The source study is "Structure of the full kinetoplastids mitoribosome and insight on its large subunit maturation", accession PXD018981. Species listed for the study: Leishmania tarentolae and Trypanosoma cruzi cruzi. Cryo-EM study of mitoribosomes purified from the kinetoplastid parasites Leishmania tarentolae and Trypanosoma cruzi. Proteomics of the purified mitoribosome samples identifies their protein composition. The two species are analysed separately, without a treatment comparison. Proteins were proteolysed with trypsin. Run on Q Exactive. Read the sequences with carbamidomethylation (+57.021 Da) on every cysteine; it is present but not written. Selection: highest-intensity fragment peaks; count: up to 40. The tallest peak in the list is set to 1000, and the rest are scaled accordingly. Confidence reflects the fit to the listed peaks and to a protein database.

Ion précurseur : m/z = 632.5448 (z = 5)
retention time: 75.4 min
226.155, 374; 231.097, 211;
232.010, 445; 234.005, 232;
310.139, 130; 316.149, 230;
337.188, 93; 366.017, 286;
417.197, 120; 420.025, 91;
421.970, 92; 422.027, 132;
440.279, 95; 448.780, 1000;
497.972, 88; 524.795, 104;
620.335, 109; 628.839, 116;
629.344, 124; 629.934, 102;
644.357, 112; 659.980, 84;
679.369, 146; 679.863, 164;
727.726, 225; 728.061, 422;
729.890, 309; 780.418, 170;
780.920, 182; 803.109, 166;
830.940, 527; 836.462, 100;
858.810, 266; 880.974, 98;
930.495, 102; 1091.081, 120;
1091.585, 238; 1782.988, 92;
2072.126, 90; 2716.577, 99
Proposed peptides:
- SVETPAPAPKPPQVVTTTTTGSDPRVRNVR, 0.90
Chemical formula: C135H228N42O45 | Calculated mass: 3157.6844 Da | Intensity explained: 63% | Bond coverage: 11 of 29 | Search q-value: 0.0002 | Order not shown by the fragments: S1-E3, P5-A6, P7-K10, P11-Q13, T20-D23, P24-R30
Fragment ions: 448.780 = y7 2+, 628.839 = y11 2+, 679.369 = y12 2+, 729.890 = y13 2+, 780.418 = y14 2+, 830.940 = y15 2+, 620.335 = y17 3+, 1091.081 = y20 2+, 727.726 = y20 3+, 858.810 = y24 3+, 316.149 = b3, 417.197 = b4, 226.155 = PK internal, 231.097 = ET internal, 337.188 = PAPA internal, 629.344 = y11 2+ M+1, 728.061 = y20 3+ M+1, 780.920 = y14 2+ M+1, 1091.585 = y20 2+ M+1